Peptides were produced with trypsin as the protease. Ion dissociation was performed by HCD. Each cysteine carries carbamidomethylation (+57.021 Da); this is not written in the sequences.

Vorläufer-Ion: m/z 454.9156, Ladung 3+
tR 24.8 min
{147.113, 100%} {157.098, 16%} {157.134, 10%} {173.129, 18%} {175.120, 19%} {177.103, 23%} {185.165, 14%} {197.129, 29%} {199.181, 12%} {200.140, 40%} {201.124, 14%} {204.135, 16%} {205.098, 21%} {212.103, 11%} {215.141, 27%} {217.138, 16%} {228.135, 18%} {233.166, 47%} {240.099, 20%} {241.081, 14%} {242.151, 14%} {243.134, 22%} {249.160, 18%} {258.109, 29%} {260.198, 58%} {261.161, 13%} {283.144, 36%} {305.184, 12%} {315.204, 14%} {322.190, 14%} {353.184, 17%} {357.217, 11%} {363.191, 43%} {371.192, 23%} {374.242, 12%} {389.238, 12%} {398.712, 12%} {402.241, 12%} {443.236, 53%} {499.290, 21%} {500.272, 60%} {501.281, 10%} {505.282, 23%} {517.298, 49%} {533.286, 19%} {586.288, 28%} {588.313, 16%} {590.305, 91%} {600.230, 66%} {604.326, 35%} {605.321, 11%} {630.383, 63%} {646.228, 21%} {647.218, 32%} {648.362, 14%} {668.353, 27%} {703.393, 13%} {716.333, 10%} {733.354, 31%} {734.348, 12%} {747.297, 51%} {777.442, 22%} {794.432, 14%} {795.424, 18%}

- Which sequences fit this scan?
  AKQEEFLQEIK, almost certain, 99%

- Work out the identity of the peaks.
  {"y1": 147.113, "b2": 200.140, "y2": 260.198, "internal LQE-H2O": 353.184, "internal LQE": 371.192, "y3": 389.238, "y4-H2O": 499.290, "y4-NH3": 500.272, "y4": 517.298, "b5": 586.288, "y5": 630.383, "b6-NH3": 716.333, "b6": 733.354}

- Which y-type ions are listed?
  y1, y2, y3, y4 and y5.

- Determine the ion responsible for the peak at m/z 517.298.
  The ion at m/z 517.298 is y4, corresponding to the last 4 residues (QEIK), charge 1+.

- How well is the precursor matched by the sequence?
  That is an error of +4.3 ppm, since the calculated m/z is 454.9136.

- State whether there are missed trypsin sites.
  Cleavage did not occur after K2; the total is 1.